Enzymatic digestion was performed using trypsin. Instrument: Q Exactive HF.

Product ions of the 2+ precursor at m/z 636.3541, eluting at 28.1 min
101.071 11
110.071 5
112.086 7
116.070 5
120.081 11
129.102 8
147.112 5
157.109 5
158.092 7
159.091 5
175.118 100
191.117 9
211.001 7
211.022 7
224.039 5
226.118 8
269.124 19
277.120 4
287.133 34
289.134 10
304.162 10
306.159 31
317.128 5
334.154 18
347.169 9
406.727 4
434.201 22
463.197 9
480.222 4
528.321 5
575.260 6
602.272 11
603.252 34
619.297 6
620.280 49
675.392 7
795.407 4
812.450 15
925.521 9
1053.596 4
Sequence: AFQLHFRPQK
Confidence: 0.99
Other candidates: none in contention
Mods: none; Elemental formula: C60H90N18O13; Bond coverage: 6 of 9; Order taken from the database: A1-F2, R7-Q9
Annotated peaks: 812.450 = y6+, 120.081 = Imm-F, 101.071 = Imm-Q, 191.117 = a2+, 925.521 = y7+, 347.169 = b3+, 129.102 = y1-H2O+, 675.392 = y5+, 112.086 = Imm-R-NH3, 147.112 = y1+, 110.071 = Imm-H, 528.321 = y4+, 1053.596 = y8+, 406.727 = y6++